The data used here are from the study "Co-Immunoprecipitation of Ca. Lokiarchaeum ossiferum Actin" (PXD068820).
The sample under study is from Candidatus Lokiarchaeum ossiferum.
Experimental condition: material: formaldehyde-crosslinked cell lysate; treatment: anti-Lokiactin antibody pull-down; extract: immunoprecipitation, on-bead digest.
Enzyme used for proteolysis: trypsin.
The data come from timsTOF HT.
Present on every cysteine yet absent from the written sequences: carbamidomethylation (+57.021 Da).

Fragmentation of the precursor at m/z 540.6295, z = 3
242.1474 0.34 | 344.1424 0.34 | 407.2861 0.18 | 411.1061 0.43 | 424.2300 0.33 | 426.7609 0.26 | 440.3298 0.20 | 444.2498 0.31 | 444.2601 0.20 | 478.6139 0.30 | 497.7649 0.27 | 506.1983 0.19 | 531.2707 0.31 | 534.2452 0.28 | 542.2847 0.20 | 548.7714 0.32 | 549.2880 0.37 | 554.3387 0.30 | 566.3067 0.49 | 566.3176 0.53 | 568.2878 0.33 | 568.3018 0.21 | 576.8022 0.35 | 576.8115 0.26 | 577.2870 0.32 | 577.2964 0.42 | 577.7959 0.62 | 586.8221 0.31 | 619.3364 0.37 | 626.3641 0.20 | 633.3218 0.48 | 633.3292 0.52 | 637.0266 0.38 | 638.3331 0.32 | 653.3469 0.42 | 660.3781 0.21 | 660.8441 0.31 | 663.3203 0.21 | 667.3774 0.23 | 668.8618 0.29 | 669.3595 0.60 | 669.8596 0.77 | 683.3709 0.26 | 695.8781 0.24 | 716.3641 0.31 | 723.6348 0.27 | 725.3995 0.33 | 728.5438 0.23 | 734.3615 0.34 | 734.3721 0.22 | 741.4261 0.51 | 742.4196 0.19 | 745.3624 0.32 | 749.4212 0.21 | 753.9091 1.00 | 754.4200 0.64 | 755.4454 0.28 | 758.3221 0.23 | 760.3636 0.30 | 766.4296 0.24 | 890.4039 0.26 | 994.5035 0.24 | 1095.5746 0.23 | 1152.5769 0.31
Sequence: LGLALGTFLDMQGKR (90%)
Calculated monoisotopic mass: 1618.8865 Da
Precursor mass error: -12.2 ppm
Intensity explained: 26%
Bonds covered: 10 of 14
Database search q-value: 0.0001
Taxon: Candidatus Lokiarchaeum
Assigned peaks: 424.2300 -> y7++, 497.7649 -> y8++, 568.2878 -> y10-NH3++, 576.8022 -> y10++, 619.3364 -> y5, 633.3292 -> y11++, 668.8618 -> y12++, 716.3641 -> y6-H2O, 725.3995 -> y13++, 734.3615 -> y6, 753.9091 -> y14++, 755.4454 -> b8-H2O, 994.5035 -> y8, 1095.5746 -> y9, 1152.5769 -> y10